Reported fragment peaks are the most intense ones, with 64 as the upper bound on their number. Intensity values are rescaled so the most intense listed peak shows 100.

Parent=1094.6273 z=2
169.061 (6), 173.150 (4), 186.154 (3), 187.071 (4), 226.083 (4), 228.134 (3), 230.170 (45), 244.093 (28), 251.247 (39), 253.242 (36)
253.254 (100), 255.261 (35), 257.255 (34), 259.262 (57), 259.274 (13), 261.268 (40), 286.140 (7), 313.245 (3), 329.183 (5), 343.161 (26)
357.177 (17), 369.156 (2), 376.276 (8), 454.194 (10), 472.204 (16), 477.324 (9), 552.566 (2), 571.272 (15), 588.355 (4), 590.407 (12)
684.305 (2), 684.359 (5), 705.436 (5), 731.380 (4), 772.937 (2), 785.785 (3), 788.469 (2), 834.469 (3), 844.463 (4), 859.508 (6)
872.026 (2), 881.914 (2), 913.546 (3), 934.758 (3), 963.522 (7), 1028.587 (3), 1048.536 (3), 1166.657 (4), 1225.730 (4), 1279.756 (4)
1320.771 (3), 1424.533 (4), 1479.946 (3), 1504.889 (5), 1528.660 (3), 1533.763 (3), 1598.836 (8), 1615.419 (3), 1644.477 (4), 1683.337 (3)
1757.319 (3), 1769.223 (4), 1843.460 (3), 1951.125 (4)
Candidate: [+42.0106]-SGGLDVLALK[+229.1629]EEDITK[+229.1629] (0.99)
Elemental formula: C91[13C]8H168N20[15N]2O32; Residues the ladder does not order: S1-G2, A8-L9
Annotation: cleaved tag 230.170, b3 244.093, internal-GGLD 343.161, b4 357.177, b5 472.204, b6 571.272, y3 590.407, b5-H2O 454.194, y2 477.324, b13 1598.836, y1 376.276, y6 963.522, internal-GLD 286.140, b2-H2O 169.061, y4 705.436, b7 684.359, a4 329.183, y9 1504.889, b10 1225.730, b3-H2O 226.083, internal-K[+229.1629]EED 731.380, b2 187.071, y7 1320.771, internal-GGL 228.134

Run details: Sample origin: Mytilus galloprovincialis. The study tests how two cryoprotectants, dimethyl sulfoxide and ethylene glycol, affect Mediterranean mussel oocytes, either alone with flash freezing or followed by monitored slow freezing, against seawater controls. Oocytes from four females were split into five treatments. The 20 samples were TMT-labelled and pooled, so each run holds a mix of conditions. Conditions of this sample: material: oocytes; multiplexed conditions: seawater control, DMSO 1.5 M, ethylene glycol 1.5 M, each cryoprotectant with flash freezing or monitored slow freezing; fraction: 4. Protein digestion was performed with trypsin. The spectra were recorded on LTQ Orbitrap Elite.